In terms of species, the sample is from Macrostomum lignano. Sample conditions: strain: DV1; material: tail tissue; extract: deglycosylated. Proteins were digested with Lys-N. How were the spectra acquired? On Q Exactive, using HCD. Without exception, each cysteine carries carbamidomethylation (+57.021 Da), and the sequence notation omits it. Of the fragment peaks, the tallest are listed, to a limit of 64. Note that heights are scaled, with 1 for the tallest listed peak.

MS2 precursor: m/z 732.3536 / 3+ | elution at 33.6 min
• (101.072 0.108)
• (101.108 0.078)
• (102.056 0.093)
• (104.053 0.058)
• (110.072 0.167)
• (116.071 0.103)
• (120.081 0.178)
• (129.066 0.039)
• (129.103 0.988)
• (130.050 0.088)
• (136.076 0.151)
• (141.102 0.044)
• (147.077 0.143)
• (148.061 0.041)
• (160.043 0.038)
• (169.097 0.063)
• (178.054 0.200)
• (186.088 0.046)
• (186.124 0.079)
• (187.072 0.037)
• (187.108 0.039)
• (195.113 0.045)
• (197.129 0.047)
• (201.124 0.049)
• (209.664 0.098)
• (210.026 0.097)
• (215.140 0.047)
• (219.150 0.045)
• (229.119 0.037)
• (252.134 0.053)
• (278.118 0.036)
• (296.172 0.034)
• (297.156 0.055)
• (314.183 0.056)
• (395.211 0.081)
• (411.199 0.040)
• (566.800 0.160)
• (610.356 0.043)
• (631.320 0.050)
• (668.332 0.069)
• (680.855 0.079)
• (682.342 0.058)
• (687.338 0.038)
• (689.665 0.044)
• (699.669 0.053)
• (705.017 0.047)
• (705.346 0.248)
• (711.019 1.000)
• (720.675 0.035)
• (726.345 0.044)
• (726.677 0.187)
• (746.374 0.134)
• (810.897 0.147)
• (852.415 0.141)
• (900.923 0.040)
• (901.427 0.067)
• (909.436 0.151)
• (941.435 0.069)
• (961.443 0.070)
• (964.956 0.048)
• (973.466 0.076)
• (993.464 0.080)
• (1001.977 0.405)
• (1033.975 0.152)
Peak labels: 147.08: y1 +Q, 278.12: y2 +M, 395.21: y6²⁺, 566.80: y9²⁺ +LTE, 631.32: y10²⁺ +E, 680.86: y11²⁺ +V, 746.37: y12²⁺ +M, 810.90: y13²⁺ +E, 941.44: y15²⁺ +NM[+15.9949], 1033.98: y17²⁺ +GQ, 186.12: b2 +KG, 314.18: b3 +Q, 129.07: y1-H2O, 130.05: y1-NH3, 901.43: y7-NH3, 909.44: y15-CH4SO²⁺, 1001.98: y17-CH4SO²⁺, 169.10: b2-NH3, 296.17: b3-H2O, 297.16: b3-NH3, 411.20: b4-NH3, 101.11: a1, 711.02: parent-CH4SO³⁺, 726.35: parent-H2O³⁺, 726.68: parent-NH3³⁺, 101.07: immonium Q, 102.06: immonium E, 104.05: immonium M
Match: KGQNM[+15.9949]EMVELTERARQMQ
Chance of being right: 99%
PTMs: oxidation on M5
Precursor error: +4.4 ppm
Share of listed intensity explained: 50%
Backbone bonds with an ion: 11 of 17
Residues whose order the peaks leave open: N4-M5, L10-E12, R13-Q16